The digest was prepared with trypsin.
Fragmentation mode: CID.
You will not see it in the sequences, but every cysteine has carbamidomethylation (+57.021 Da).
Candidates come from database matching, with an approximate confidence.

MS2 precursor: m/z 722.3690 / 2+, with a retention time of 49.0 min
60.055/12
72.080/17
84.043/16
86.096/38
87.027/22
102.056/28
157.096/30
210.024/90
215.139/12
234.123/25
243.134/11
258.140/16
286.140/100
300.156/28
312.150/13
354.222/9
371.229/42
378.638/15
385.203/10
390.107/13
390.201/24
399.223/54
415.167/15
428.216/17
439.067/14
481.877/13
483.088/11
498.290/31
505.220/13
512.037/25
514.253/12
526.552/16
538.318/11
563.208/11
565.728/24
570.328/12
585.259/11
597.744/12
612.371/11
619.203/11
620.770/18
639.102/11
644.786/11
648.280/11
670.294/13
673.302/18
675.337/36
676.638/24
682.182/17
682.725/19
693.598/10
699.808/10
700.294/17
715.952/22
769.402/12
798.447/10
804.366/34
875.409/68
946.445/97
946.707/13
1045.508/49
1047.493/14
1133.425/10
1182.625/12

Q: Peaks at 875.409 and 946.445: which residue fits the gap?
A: Delta = 71.036; match: alanine (A) (residue mass 71.037).

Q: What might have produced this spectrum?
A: VGEIVAAEGIDGADK (confidence 0.99)

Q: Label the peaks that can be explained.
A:
m/z 390.201: y4
m/z 505.220: y5
m/z 675.337: y7
m/z 804.366: y8
m/z 875.409: y9
m/z 946.445: y10
m/z 1045.508: y11
m/z 157.096: b2
m/z 286.140: b3
m/z 399.223: b4
m/z 498.290: b5
m/z 769.402: b8
m/z 514.253: y11-H2O^2+
m/z 258.140: a3
m/z 371.229: a4
m/z 215.139: internal EI-CO
m/z 243.134: internal EI
m/z 300.156: internal GEI
m/z 72.080: Imm-V
m/z 84.043: Imm-E-H2O
m/z 86.096: Imm-L/I
m/z 102.056: Imm-E

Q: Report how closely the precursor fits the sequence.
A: The error is -1.3 ppm, given a calculated m/z of 722.3699.

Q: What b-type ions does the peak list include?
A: b2, b3, b4, b5 and b8.

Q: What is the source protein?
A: Methionine--tRNA ligase (metG, I3R2P1), residues 603 to 617.